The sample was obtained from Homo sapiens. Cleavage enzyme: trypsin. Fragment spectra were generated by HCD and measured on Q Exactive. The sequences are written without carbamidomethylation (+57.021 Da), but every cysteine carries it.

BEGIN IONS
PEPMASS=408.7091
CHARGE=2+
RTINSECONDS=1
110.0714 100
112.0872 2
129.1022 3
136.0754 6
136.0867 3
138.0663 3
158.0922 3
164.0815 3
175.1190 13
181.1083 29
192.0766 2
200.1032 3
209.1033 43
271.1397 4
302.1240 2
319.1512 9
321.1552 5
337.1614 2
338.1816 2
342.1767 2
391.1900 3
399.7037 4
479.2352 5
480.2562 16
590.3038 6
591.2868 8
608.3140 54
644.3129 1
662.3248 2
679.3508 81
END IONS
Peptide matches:
- HAQAAYR, very strong, 99%
Chemical formula: C35H53N13O10; Theoretical neutral mass: 815.4038 Da; Precursor error: -0.2 ppm; Matched intensity: 94%; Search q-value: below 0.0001; Protein: Titin (TTN, Q8WZ42); Position in protein: 33109-33115; Precursor neutral mass: 815.404 Da; Stretches of unproven order: none
Identified fragments: y1+ 175.1190, y2+ 338.1816, y4+ 480.2562, y5+ 608.3140, y6+ 679.3508, b2+ 209.1033, b3+ 337.1614, b5+ 479.2352, y1-NH3+ 158.0922, y2-NH3+ 321.1552, y5-NH3+ 591.2868, y6-NH3+ 662.3248, b3-H2O+ 319.1512, a2+ 181.1083, p-H2O++ 399.7037, int AQ 200.1032, int AQA 271.1397, int AQAA 342.1767, immonium H 110.0714, immonium R-NH3 112.0872, immonium Y 136.0754